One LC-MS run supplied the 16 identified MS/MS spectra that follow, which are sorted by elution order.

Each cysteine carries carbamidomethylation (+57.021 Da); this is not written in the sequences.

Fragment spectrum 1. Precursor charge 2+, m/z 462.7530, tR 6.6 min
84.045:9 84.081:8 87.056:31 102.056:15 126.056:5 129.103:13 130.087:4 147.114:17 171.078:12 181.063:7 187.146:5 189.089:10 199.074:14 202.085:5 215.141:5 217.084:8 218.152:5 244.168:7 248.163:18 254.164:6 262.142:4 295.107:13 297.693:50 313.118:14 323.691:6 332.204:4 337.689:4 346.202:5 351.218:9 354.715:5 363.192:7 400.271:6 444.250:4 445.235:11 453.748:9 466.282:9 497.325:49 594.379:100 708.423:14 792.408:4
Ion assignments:
y1	147.114
y2	244.168
y3	400.271
y4	497.325
y5	594.379
y5^2	297.693
y6	708.423
y6^2	354.715
b2	217.084
y1-H2O	129.103
y1-NH3	130.087
y6-NH3^2	346.202
b2-H2O	199.074
b3-H2O	313.118
a1	102.056
a2	189.089
precursor-H2O^2	453.748
int(SN)	202.085
int(PR)	254.164
int(PPR)	351.218
imm(E-H2O)	84.045
imm(K-NH3)	84.081
imm(N)	87.056
Leading candidate: ESNPPRPK [secure, 99%]
Modifications: none | Chemical formula: C39H65N13O13 | Calculated monoisotopic mass: 923.4825 Da | Backbone bonds with an ion: 6 of 7 | Species: Saccharomyces cerevisiae

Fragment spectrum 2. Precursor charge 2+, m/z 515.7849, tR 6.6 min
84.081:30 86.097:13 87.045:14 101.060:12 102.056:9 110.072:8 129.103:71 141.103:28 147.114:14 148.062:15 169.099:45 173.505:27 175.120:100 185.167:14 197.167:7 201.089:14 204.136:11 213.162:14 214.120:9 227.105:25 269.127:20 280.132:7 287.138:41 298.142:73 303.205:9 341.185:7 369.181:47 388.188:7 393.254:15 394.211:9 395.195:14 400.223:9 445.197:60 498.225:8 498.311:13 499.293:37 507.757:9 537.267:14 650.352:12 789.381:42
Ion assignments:
y1	147.114
y7	789.381
y7^2	395.195
y1-H2O	129.103
imm(K-NH3)	84.081
imm(L/I)	86.097
imm(E)	102.056
Leading candidate: KIPEQNSSK [probable, 90%]
Modifications: none | Chemical formula: C43H75N13O16 | Calculated monoisotopic mass: 1029.5455 Da | Backbone bonds with an ion: 2 of 8 | Species: Saccharomyces cerevisiae

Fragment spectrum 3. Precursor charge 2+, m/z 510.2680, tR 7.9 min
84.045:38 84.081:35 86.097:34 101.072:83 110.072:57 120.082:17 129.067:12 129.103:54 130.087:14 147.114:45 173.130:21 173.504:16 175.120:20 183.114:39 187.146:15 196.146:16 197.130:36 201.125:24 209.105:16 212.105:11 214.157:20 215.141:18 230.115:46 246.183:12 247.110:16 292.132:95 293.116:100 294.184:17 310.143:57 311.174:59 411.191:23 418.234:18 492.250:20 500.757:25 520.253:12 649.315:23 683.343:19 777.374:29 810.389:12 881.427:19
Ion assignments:
y1	147.114
y4	418.234
y1-H2O	129.103
y1-NH3	130.087
imm(K-NH3)	84.081
imm(L/I)	86.097
Leading candidate: NMLKDPSSK [probable, 90%]
Modifications: none | Chemical formula: C42H74N12O15S | Calculated monoisotopic mass: 1018.5117 Da | Backbone bonds with an ion: 2 of 8 | Species: Saccharomyces cerevisiae

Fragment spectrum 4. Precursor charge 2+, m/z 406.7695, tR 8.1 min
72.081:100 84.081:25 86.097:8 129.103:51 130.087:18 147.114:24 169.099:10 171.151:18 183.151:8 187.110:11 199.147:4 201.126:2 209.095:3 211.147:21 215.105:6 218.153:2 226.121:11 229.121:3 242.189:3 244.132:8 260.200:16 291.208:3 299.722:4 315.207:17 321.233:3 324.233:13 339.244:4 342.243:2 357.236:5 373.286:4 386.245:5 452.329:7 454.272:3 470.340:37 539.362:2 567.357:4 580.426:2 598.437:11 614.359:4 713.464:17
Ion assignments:
y1	147.114
y2	260.200
y3	373.286
y4	470.340
y5	598.437
y5^2	299.722
y6	713.464
y6^2	357.236
b2	215.105
y1-H2O	129.103
y1-NH3	130.087
y2-H2O	242.189
y4-H2O	452.329
y5-NH3^2	291.208
a2	187.110
a3	315.207
int(PL-CO)	183.151
int(PL)	211.147
int(DK)	244.132
int(PLL)	324.233
int(KPL)	339.244
int(DKPL)	454.272
imm(V)	72.081
imm(K-NH3)	84.081
imm(L/I)	86.097
Leading candidate: VDKPLLK [secure, 99%]
Modifications: none | Chemical formula: C38H69N9O10 | Calculated monoisotopic mass: 811.5167 Da | Backbone bonds with an ion: 6 of 6 | Species: Saccharomyces cerevisiae

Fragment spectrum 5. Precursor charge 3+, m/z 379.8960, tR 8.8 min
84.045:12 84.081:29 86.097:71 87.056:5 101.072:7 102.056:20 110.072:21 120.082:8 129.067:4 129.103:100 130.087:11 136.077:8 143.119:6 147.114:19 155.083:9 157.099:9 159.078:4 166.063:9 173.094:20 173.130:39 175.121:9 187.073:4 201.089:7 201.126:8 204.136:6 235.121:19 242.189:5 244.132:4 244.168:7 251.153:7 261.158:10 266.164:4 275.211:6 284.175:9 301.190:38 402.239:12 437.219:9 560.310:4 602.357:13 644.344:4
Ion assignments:
y1	147.114
y2	275.211
b2	251.153
b4	437.219
y1-H2O	129.103
y1-NH3	130.087
imm(E-H2O)	84.045
imm(K-NH3)	84.081
imm(L/I)	86.097
imm(E)	102.056
imm(H)	110.072
Leading candidate: IHEGLAEIKK [probable, 90%]
Modifications: none | Chemical formula: C51H88N14O15 | Calculated monoisotopic mass: 1136.6554 Da | Backbone bonds with an ion: 4 of 9 | Species: Saccharomyces cerevisiae

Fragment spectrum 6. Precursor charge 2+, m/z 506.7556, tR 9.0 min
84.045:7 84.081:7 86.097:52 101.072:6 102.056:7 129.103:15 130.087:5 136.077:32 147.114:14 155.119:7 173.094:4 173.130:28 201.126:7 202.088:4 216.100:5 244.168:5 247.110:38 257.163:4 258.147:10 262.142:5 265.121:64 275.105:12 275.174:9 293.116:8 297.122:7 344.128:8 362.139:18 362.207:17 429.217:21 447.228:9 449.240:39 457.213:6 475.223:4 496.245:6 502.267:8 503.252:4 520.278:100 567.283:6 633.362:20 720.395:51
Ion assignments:
y1	147.114
y2	275.174
y3	362.207
y4	449.240
y5	520.278
y6	633.362
y7	720.395
b2	293.116
y1-H2O	129.103
y1-NH3	130.087
y2-H2O	257.163
y2-NH3	258.147
y5-H2O	502.267
y5-NH3	503.252
b2-H2O	275.105
b3-H2O	362.139
b4-H2O	475.223
a1	102.056
a2	265.121
int(SI-CO)	173.130
int(SI)	201.126
int(SQ)	216.100
imm(E-H2O)	84.045
imm(K-NH3)	84.081
imm(L/I)	86.097
imm(Q)	101.072
imm(Y)	136.077
Leading candidate: EYSIASSQK [secure, 99%]
Modifications: none | Chemical formula: C43H69N11O17 | Calculated monoisotopic mass: 1011.4873 Da | Backbone bonds with an ion: 7 of 8 | Species: Saccharomyces cerevisiae

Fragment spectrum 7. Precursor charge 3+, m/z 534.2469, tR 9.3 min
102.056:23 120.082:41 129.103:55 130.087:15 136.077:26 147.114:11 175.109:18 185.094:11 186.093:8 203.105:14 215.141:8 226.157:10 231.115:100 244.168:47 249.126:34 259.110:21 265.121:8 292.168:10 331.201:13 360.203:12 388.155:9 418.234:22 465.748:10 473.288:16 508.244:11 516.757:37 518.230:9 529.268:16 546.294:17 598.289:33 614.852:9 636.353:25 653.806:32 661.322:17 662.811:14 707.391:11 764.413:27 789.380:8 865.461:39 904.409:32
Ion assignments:
y1	147.114
y2	244.168
y3	331.201
y4	418.234
y5	546.294
y6	661.322
y7	789.380
y8	904.409
y9^2	516.757
y10^2	598.289
y11^2	662.811
y1-H2O	129.103
y1-NH3	130.087
y2-H2O	226.157
y5-NH3	529.268
y9-NH3^2	508.244
y11-H2O^2	653.806
b2-H2O	259.110
b3-H2O	388.155
a1	102.056
a2	249.126
int(SP)	185.094
int(YK)	292.168
imm(F)	120.082
imm(Y)	136.077
Leading candidate: EFEYKDQDQSSPK [secure, 99%]
Modifications: none | Chemical formula: C69H101N17O27 | Calculated monoisotopic mass: 1599.7053 Da | Backbone bonds with an ion: 11 of 12 | Species: Saccharomyces cerevisiae
Likely interfering peptide: TTTGAYIANR, charge 2, m/z 534.28; its peaks: b2 203.105, y3 360.203, y4 473.288, y5 636.353, y6 707.391, y7 764.413, y8 865.461

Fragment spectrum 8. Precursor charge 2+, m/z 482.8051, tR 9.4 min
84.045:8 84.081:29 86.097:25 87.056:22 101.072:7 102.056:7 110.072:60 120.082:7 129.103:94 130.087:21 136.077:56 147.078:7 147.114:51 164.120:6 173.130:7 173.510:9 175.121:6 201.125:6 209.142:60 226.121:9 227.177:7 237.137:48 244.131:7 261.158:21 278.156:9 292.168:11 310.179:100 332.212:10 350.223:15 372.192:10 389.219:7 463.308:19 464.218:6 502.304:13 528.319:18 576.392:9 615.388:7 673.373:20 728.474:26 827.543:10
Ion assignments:
y1	147.114
y2	261.158
y3	389.219
y4	502.304
y5	615.388
y6	728.474
y7	827.543
b2	237.137
b3	350.223
b4	463.308
b5	576.392
y1-H2O	129.103
y1-NH3	130.087
y2-NH3	244.131
y3-NH3	372.192
b3-H2O	332.212
a2	209.142
int(II)	227.177
imm(Q-NH3)	84.045
imm(K-NH3)	84.081
imm(L/I)	86.097
imm(N)	87.056
imm(Q)	101.072
imm(H)	110.072
Leading candidate: HVIILQNK [secure, 99%]
Modifications: none | Chemical formula: C44H77N13O11 | Calculated monoisotopic mass: 963.5866 Da | Backbone bonds with an ion: 7 of 7 | Species: Saccharomyces cerevisiae

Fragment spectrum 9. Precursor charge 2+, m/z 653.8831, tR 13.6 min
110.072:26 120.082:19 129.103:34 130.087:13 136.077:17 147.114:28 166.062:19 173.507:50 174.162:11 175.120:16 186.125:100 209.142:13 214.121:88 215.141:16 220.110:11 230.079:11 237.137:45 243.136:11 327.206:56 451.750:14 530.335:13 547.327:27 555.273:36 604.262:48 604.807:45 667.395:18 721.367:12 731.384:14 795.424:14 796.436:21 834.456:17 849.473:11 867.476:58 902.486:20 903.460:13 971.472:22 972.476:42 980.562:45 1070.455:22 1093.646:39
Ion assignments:
y1	147.114
y5	530.335
y6	667.395
y7	796.436
y8	867.476
y9	980.562
y10	1093.646
y10^2	547.327
b2	214.121
b3	327.206
y1-H2O	129.103
y1-NH3	130.087
y8-H2O	849.473
a2	186.125
imm(H)	110.072
Leading candidate: NVLLAEHAQALK [secure, 99%]
Modifications: none | Chemical formula: C58H99N17O17 | Calculated monoisotopic mass: 1305.7405 Da | Backbone bonds with an ion: 7 of 11 | Species: Saccharomyces cerevisiae

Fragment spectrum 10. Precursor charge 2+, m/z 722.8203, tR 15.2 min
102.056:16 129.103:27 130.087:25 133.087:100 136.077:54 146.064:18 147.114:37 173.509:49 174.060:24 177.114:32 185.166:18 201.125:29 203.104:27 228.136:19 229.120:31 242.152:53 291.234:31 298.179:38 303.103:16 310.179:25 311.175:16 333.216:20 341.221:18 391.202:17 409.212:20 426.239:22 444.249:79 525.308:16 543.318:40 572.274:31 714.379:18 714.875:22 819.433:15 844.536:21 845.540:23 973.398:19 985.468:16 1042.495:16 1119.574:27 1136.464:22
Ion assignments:
y1	147.114
y2	310.179
b1	174.060
b2	303.103
y1-H2O	129.103
y1-NH3	130.087
a1	146.064
imm(E)	102.056
imm(Y)	136.077
Leading candidate: (ac)-METGPHYNYYK [probable, 90%]
Modifications: acetylation on the N-terminus | Chemical formula: C66H89N15O20S | Calculated monoisotopic mass: 1443.6129 Da | Backbone bonds with an ion: 4 of 10 | Species: Saccharomyces cerevisiae

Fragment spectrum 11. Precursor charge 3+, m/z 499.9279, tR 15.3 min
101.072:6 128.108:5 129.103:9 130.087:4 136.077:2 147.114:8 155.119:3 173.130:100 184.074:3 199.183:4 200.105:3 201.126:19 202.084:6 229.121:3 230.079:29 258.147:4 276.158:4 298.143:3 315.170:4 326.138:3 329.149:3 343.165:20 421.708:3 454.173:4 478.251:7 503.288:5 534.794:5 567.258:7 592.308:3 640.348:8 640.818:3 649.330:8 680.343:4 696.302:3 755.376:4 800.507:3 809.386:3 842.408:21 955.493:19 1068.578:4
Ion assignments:
y1	147.114
y2	276.158
y4	503.288
y5	640.348
y6	755.376
y7	842.408
y7^2	421.708
y8	955.493
y8^2	478.251
y9	1068.578
y9^2	534.794
y10^2	592.308
y11^2	649.330
b2	201.126
b3	315.170
y1-H2O	129.103
y1-NH3	130.087
y2-H2O	258.147
y11-NH3^2	640.818
b3-NH3	298.143
a2	173.130
int(ND-CO)	202.084
int(DI)	229.121
int(ND)	230.079
int(VND)	329.149
int(NDI)	343.165
int(SDHN)	454.173
Leading candidate: TVNDILSDHNIEK [secure, 99%]
Modifications: none | Chemical formula: C63H104N18O24 | Calculated monoisotopic mass: 1496.7471 Da | Backbone bonds with an ion: 10 of 12 | Species: Saccharomyces cerevisiae

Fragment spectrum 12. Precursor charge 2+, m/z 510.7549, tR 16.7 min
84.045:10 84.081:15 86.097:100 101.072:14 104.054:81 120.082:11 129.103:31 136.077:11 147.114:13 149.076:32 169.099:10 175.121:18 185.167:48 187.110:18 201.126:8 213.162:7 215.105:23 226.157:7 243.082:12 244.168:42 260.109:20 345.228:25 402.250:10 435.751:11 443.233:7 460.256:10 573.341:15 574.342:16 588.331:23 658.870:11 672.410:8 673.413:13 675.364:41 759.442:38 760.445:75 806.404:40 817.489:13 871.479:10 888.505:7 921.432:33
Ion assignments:
y1	175.121
y3	402.250
y4	588.331
y5	675.364
y6	806.404
y7	921.432
b2	215.105
a2	187.110
imm(Q-NH3)	84.045
imm(Q)	101.072
imm(M)	104.054
Leading candidate: VDMSWQVR [secure, 99%]
Modifications: none | Chemical formula: C44H69N13O13S | Calculated monoisotopic mass: 1019.4859 Da | Backbone bonds with an ion: 6 of 7 | Species: Saccharomyces cerevisiae

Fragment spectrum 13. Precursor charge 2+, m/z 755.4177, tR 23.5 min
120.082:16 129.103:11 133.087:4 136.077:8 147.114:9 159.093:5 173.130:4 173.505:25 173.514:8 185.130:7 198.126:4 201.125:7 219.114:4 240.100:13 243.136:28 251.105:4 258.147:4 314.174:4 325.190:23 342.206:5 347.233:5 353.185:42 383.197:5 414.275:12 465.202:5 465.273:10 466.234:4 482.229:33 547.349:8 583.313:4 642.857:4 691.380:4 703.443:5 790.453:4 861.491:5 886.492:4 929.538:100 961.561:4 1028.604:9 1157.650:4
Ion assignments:
y1	147.114
y8	1028.604
y9	1157.650
b2	240.100
b3	353.185
b4	482.229
y1-H2O	129.103
y2-NH3	201.125
b4-NH3	465.202
a3	325.190
Leading candidate: (pyro)-QQLELERRQQAK [probable, 90%]
Modifications: cyclisation to pyroglutamate on the N-terminus | Chemical formula: C63H108N22O21 | Calculated monoisotopic mass: 1508.8059 Da | Backbone bonds with an ion: 4 of 11 | Species: Saccharomyces cerevisiae

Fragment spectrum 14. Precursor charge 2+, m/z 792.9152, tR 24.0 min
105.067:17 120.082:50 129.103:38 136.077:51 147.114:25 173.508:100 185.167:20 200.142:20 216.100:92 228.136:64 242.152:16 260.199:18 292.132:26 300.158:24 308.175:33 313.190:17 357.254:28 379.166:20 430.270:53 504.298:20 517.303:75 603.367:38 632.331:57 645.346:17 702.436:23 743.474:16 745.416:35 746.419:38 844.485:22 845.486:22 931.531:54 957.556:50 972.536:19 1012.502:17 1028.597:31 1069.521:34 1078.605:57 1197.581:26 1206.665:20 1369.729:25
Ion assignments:
y1	147.114
y4	430.270
y5	517.303
y7	743.474
y9	931.531
y10	1078.605
y11	1206.665
y12	1369.729
b2	216.100
b3	379.166
y1-H2O	129.103
imm(F)	120.082
imm(Y)	136.077
Leading candidate: SQYQFGMLLSPSVK [secure, 99%]
Modifications: none | Chemical formula: C72H113N17O21S | Calculated monoisotopic mass: 1583.8018 Da | Backbone bonds with an ion: 8 of 13 | Species: Saccharomyces cerevisiae

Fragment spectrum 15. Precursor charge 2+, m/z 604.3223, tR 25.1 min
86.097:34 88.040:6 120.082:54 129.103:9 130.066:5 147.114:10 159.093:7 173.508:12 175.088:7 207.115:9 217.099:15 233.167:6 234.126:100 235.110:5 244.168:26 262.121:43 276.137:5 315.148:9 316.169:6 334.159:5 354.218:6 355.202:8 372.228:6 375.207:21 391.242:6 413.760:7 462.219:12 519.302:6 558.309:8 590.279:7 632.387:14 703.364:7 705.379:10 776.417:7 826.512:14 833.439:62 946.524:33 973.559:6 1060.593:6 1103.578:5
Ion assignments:
y1	147.114
y2	244.168
y3	372.228
y4	558.309
y5	705.379
y6	776.417
y7	833.439
y8	946.524
b2	262.121
b3	375.207
y1-H2O	129.103
y3-H2O	354.218
y3-NH3	355.202
a2	234.126
int(GAF)	276.137
int(WQ)	315.148
int(FW)	334.159
int(FWQ)	462.219
imm(L/I)	86.097
imm(F)	120.082
imm(W)	159.093
Leading candidate: NFIGAFWQPK [secure, 99%]
Modifications: none | Chemical formula: C60H82N14O13 | Calculated monoisotopic mass: 1206.6186 Da | Backbone bonds with an ion: 8 of 9 | Species: Saccharomyces cerevisiae

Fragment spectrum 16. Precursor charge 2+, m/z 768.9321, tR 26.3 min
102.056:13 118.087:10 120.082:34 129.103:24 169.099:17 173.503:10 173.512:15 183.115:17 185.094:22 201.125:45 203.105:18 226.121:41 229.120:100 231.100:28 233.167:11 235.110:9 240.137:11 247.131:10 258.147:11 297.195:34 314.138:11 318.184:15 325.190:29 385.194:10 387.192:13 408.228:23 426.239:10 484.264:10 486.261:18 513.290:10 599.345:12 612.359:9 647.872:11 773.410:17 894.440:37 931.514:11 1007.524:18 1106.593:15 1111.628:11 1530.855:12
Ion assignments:
y8	894.440
y9	1007.524
y10	1106.593
b3	318.184
a2	233.167
imm(F)	120.082
Leading candidate: FIGLVLPSYAVDSR [probable, 90%]
Modifications: none | Chemical formula: C72H113N17O20 | Calculated monoisotopic mass: 1535.8348 Da | Backbone bonds with an ion: 4 of 13 | Species: Saccharomyces cerevisiae

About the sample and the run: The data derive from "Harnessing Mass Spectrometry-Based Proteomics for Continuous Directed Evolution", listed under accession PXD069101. Organism(s): Saccharomyces cerevisiae. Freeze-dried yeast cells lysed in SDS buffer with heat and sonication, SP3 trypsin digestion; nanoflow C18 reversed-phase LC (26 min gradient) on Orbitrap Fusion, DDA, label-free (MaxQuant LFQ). Conditions of this sample: method: nano C18 LC, Orbitrap Fusion DDA, label-free. The proteins were cleaved with trypsin. Ion dissociation was performed by HCD.